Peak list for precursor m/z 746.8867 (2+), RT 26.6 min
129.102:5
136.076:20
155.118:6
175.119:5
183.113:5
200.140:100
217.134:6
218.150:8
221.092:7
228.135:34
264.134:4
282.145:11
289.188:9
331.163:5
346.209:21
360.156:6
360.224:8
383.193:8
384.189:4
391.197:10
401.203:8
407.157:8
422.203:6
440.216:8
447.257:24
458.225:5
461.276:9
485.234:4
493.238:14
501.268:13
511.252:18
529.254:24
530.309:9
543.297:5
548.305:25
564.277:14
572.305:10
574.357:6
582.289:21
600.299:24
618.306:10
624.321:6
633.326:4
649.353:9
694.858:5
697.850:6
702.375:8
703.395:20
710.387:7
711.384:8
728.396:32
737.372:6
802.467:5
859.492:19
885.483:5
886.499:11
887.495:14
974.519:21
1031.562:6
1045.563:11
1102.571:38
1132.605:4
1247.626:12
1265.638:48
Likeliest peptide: NIYGADGVELTAAAK
Certainty: 99%
Modified residues: none
Formula: C65H105N17O23
Backbone bonds with an ion: 12 of 14
Protein's organism: Akkermansia muciniphila
Annotated peaks:
129.102: y1-H2O
136.076: Y immonium
200.140: a2
218.150: y2
221.092: int(YG)
228.135: b2
289.188: y3
360.224: y4
391.197: b3
407.157: int(YGAD)
461.276: y5
574.357: y6
624.321: y13-H2O 2+
633.326: y13 2+
703.395: y7
802.467: y8
859.492: y9
974.519: y10
1045.563: y11
1102.571: y12
1247.626: y13-H2O
1265.638: y13

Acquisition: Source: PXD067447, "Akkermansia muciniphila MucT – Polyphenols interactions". The sample analysed here came from Akkermansia muciniphila ATCC BAA-835. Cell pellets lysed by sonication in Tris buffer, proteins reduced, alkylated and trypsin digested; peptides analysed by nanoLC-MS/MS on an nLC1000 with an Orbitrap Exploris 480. Recorded for this sample: strain: MucT (ATCC BAA-835); material: cells; medium: basal medium; treatment: vehicle control; time: 21 h. The protease used was trypsin. Spectra were recorded on Orbitrap Exploris 480 using HCD fragmentation.